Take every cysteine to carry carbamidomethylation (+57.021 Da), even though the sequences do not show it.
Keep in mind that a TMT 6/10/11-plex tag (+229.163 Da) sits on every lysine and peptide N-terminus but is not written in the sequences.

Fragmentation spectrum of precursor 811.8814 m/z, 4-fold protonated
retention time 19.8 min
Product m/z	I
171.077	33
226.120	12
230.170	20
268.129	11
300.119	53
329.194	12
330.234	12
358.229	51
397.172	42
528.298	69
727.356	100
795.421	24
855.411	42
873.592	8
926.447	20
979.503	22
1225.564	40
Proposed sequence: GAP(+15.99)GP(+15.99)PGPSGPQGFTGPP(+15.99)GEP(+15.99)GEAGAPGPM(+15.99)GPR, probability 15%; else GAP(+15.99)GPP(+15.99)GPSGP(+15.99)QGFTGPPGEP(+15.99)GEAGAPGPM(+15.99)GPR, probability 15%; else GAP(+15.99)GP(+15.99)PGPSGP(+15.99)QGFTGPPGEP(+15.99)GEAGAP(+15.99)GPMGPR, probability 10%; else another sequence or form, probability 60%
The fragments leave the site open.
Neutral mass: 3243.496 Da
Marked peaks (first sequence):
  727.356 y7
  528.298 b4
  300.119 P(+15.99)GE internal
  358.229 b2
  397.172 PP(+15.99)GE internal
  855.411 y9
  1225.564 y13
  171.077 P(+15.99)G internal
  795.421 b7
  979.503 b9
  230.170 tag ion
  926.447 y10
  226.120 PQ internal
  330.234 a2
  329.194 y3
  268.129 GP(+15.99)P internal

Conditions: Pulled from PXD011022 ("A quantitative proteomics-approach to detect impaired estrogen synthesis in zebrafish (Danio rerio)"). The sample derives from Danio rerio. Sample details: material: testis; time: 21 days exposure. Proteolysis was carried out with trypsin. The experiment used Q Exactive as its mass spectrometer.